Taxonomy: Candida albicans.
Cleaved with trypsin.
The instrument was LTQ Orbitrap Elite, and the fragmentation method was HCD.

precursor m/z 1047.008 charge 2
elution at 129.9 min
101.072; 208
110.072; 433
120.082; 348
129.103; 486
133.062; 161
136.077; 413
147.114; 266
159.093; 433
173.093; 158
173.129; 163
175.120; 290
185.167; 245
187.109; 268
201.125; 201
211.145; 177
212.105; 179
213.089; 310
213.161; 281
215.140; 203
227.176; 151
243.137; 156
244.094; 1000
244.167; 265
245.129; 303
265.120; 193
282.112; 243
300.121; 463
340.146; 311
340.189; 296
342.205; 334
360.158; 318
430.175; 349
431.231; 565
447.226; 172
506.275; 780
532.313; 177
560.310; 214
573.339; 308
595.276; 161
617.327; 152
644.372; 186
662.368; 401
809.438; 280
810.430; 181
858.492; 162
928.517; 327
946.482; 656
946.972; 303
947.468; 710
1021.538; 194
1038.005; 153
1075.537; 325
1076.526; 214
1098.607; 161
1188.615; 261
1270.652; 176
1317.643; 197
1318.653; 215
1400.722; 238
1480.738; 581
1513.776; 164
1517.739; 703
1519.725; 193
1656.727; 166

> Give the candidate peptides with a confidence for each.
{"EAPDSIYELEHFGVPFSR": "almost certain"}

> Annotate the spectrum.
imm(H) at 110.072, imm(F) at 120.082, imm(Y) at 136.077, a2 at 173.093, y1 at 175.120, y2-NH3 at 245.129, PDS-H2O internal at 282.112, PDS internal at 300.121, VPFS internal at 431.231, y4 at 506.275, b6-H2O at 595.276, y6 at 662.368, y7 at 809.438, y8 at 946.482, y16++ at 946.972, precursor-H2O++ at 1038.005, y9 at 1075.537, y10 at 1188.615, y11 at 1317.643, y11 isotope at 1318.653, y12 at 1480.738